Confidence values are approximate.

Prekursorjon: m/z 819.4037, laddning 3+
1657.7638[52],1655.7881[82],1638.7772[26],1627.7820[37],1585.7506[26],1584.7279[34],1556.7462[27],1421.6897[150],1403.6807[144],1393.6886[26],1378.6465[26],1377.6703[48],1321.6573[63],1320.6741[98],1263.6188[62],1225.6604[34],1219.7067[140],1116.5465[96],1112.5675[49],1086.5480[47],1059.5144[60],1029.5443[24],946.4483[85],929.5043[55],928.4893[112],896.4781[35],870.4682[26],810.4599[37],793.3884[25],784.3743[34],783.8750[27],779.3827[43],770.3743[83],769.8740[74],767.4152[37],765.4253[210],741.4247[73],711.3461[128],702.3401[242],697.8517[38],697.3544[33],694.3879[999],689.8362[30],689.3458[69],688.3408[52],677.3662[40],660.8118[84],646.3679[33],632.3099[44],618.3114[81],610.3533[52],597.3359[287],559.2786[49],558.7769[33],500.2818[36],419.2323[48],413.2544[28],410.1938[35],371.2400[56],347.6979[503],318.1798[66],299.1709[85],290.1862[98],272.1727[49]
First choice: (ac)-LNDGHFMPVLGFGTYAPPEVPR
Confidence: very likely
Runners-up: none
Calculated mass: 2455.1995 Da
Precursor mass error: -4.1 ppm
Bond coverage: 9 of 21
Observed mass: 2455.189 Da
Residues the ladder does not order: L1-F12, P21-R22
Ions assigned:
  272.17 y2
  371.24 y3
  500.28 y4
  597.34 y5
  299.17 y5²⁺
  694.39 y6
  347.70 y6²⁺
  765.43 y7
  928.49 y8
  1029.54 y9
  1086.55 y10
  677.37 y6-NH3
  318.18 internal LGF

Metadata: Source organism: Homo sapiens. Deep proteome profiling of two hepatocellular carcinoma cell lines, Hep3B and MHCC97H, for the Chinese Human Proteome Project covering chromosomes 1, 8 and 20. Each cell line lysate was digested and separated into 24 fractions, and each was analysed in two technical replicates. Conditions of this sample: run type: fraction series; strain: MHCC97H; material: cells; health: hepatocellular carcinoma; method: Q Exactive, data-dependent LC-MS/MS; fraction: fraction 15. MS2 fragmentation method: HCD.